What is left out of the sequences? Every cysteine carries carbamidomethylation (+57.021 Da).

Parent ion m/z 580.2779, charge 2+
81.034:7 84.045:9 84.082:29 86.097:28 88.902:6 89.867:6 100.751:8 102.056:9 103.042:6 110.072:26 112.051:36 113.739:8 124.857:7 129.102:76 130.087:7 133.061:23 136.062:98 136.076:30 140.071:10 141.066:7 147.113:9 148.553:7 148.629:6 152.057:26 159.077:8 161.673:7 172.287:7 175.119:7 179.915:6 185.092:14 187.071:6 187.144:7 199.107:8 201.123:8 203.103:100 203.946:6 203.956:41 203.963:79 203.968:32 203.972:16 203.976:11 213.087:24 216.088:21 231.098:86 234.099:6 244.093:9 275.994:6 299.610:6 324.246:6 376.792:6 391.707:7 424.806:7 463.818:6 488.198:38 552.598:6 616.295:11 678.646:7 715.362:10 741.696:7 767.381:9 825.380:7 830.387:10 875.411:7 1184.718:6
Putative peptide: TEVDVKPEEN
Assignment confidence: secure
Other possibilities: none
PTMs: none | Calculated monoisotopic mass: 1158.5404 Da | Error: +0.7 ppm | Bonds covered: 6 of 9 | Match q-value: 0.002 | Precursor neutral mass: 1158.541 Da | Peptide ends: one end was not made by the enzyme
Marked peaks: 84.045 [immonium E-H2O], 84.082 [immonium K-NH3], 102.056 [immonium E], 133.061 [y1], 203.103 [a2], 213.087 [b2-H2O], 231.098 [b2], 244.093 [y2-H2O], 488.198 [y4], 616.295 [y5], 715.362 [y6], 830.387 [y7]

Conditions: Digest: trypsin. Mass spectrometer: Q Exactive.